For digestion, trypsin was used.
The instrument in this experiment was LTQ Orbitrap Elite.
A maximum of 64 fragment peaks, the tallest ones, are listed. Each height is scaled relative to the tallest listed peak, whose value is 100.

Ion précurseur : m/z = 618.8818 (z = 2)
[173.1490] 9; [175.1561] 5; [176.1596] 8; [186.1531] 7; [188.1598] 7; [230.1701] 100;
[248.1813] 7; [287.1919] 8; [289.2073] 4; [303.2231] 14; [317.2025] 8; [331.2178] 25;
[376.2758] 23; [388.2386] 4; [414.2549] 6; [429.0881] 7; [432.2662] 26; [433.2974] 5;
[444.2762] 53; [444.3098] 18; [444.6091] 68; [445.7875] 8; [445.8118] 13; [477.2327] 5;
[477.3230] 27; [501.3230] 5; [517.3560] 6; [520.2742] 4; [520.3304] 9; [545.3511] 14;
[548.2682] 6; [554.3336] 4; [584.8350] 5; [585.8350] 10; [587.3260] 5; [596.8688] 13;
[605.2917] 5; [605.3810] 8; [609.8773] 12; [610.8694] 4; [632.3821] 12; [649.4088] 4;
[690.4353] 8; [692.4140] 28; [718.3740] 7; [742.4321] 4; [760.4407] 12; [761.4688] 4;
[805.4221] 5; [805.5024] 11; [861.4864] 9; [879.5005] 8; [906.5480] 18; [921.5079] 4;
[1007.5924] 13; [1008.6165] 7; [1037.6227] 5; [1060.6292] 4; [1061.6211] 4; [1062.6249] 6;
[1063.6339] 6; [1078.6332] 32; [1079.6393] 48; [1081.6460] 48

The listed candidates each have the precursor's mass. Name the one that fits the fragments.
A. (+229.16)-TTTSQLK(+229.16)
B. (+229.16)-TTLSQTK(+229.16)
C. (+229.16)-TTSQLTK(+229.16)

B - (+229.16)-TTLSQTK(+229.16).

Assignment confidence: 99%
Fragment matches: 230.17 intact tag | 303.22 a1 | 331.22 b1 | 376.28 y1 | 414.25 b2-18 | 432.27 b2 | 477.32 y2 | 517.36 a3 | 545.35 b3 | 605.38 y3 | 609.88 precursor-18(2+) | 632.38 b4 | 692.41 y4 | 742.43 b5-18 | 760.44 b5 | 805.50 y5 | 861.49 b6 | 906.55 y6